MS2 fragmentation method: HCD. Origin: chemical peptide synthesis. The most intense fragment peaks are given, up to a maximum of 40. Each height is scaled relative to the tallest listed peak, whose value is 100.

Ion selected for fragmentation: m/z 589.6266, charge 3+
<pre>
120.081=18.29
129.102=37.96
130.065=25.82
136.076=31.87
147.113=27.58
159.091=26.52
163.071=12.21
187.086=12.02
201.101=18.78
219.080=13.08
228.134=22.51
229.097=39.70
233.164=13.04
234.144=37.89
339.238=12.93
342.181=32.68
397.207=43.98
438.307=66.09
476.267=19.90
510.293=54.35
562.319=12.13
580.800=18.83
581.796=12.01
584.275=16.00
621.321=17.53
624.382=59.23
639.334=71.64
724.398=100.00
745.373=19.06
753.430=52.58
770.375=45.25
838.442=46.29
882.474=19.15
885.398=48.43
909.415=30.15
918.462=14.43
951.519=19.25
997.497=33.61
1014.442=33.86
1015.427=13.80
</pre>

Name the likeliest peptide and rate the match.
KPLVWEEDMELYSK - 99%

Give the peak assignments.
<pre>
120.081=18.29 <n/a>
129.102=37.96 <y1-H2O>
130.065=25.82 <n/a>
136.076=31.87 <Imm-Y>
147.113=27.58 <y1>
159.091=26.52 <Imm-W>
163.071=12.21 <n/a>
187.086=12.02 <n/a>
201.101=18.78 <n/a>
219.080=13.08 <n/a>
228.134=22.51 <n/a>
229.097=39.70 <n/a>
233.164=13.04 <n/a>
234.144=37.89 <y2>
339.238=12.93 <b3>
342.181=32.68 <n/a>
397.207=43.98 <y3>
438.307=66.09 <b4>
476.267=19.90 <n/a>
510.293=54.35 <y4>
562.319=12.13 <n/a>
580.800=18.83 <n/a>
581.796=12.01 <n/a>
584.275=16.00 <n/a>
621.321=17.53 <y5-H2O>
624.382=59.23 <b5>
639.334=71.64 <y5>
724.398=100.00 <n/a>
745.373=19.06 <n/a>
753.430=52.58 <b6>
770.375=45.25 <y6>
838.442=46.29 <n/a>
882.474=19.15 <b7>
885.398=48.43 <y7>
909.415=30.15 <n/a>
918.462=14.43 <n/a>
951.519=19.25 <n/a>
997.497=33.61 <b8>
1014.442=33.86 <y8>
1015.427=13.80 <n/a>
</pre>